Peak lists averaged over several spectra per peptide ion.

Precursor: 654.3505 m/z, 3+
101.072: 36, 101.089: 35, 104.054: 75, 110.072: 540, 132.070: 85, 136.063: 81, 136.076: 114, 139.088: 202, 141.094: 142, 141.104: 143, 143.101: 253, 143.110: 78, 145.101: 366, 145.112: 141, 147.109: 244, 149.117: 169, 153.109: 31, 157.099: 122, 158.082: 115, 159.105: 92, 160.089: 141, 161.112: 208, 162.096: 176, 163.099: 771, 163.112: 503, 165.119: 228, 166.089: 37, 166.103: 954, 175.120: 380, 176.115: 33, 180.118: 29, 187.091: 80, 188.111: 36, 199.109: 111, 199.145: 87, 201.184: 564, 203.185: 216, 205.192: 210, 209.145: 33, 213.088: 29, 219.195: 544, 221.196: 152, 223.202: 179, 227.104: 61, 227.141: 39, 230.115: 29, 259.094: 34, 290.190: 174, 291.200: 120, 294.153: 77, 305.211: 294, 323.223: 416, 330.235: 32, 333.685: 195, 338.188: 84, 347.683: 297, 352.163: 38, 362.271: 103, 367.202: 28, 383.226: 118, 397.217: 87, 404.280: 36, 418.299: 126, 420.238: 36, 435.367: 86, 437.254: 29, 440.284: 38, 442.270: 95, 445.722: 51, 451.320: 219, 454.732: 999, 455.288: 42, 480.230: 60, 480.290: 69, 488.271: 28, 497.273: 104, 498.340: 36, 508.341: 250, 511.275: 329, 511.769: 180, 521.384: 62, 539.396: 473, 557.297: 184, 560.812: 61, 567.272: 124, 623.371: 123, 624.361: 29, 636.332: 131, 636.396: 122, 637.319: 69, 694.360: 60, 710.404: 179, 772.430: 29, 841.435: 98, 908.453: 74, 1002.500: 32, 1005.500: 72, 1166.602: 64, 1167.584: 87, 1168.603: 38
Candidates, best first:
  [iTRAQ8plex]-HDHVDLVMSN[Deamidated]GK[iTRAQ8plex]	confident
Modifications: an iTRAQ 8-plex tag on the N-terminus, deamidation on N10 and an iTRAQ 8-plex tag on K12
Intensity explained: 27%
Source protein: Formamidopyrimidine-DNA glycosylase (mutM, P05523)
Location: 90-101
Residues the ladder does not order: none
Peak assignments: y(1) (451.320), y(2) (508.341), y(3) (623.371), y(4) (710.404), y(5) (841.435), y(8) (1168.603), b(1) (442.270), b(2) (557.297), b(3) (694.360), b(3)++ (347.683), b(4)++ (397.217), b(5) (908.453), b(5)++ (454.732), b(6)++ (511.275), b(7)++ (560.812), b(5)-H2O++ (445.722), int DHV (352.163), immonium M (104.054), immonium H (110.072), intact tag (305.211), b(6)++ M+1 (511.769)

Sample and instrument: Species: Escherichia coli. Peptides were fragmented with HCD.